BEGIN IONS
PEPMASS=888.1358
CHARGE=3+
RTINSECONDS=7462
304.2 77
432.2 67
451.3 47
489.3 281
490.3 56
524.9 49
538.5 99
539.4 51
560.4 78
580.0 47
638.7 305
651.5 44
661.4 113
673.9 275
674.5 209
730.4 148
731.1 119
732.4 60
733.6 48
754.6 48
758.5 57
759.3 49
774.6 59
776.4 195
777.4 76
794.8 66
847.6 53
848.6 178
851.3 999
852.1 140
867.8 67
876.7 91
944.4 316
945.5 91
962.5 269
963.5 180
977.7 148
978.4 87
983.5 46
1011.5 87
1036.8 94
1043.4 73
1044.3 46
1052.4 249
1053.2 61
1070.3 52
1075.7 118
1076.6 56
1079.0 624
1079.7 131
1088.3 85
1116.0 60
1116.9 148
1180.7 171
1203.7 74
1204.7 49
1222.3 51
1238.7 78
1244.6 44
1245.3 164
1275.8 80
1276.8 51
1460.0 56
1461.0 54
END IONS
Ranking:
  (tmtpro)-TLNVDNSQVALQLWDTAGQER (0.99)
Modified residues: a TMTpro tag on the N-terminus
Precursor error: +6.5 ppm
Share of listed intensity explained: 63%
Bonds covered: 14 of 20
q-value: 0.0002
Protein: EF-hand calcium-binding domain-containing protein 4B (CRACR2A, Q9BSW2)
Position in protein: 586-606
Protein's organism: Homo sapiens
Neutral mass: 2661.386 Da
Order taken from the database: T1-V4, N6-V9
Peak assignments: {"y2": 304.2, "y3": 432.2, "y4": 489.3, "y4 isotope": 490.3, "y9(2+)": 538.5, "y5": 560.4, "b9(2+)": 638.7, "y6": 661.4, "b10(2+)": 673.9, "b11(2+)": 730.4, "b4": 732.4, "y7-18": 758.5, "y7": 776.4, "y7 isotope": 777.4, "b5": 847.6, "b13(2+)": 851.3, "b14(2+) or y8-18": 944.4, "y8": 962.5, "y8 isotope": 963.5, "b16(2+)": 1052.4, "y9": 1075.7, "y9 isotope": 1076.6, "b17-18(2+)": 1079.0, "y10": 1203.7, "y10 isotope": 1204.7, "b20(2+)": 1244.6, "b9": 1275.8, "b9 isotope": 1276.8, "b11": 1460.0, "b11 isotope": 1461.0}

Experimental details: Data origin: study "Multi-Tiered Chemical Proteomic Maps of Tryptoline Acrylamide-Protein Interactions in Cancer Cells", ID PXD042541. Species of origin: Homo sapiens. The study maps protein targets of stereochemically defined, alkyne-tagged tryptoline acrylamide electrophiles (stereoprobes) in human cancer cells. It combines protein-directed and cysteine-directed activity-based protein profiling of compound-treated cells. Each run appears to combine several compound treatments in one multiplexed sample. Recorded for this sample: strain: Ramos; material: cells. The enzyme used for digestion was trypsin. For these spectra the fragmentation method was CID. Fragments were measured at unit resolution, so match them within 0.5 m/z.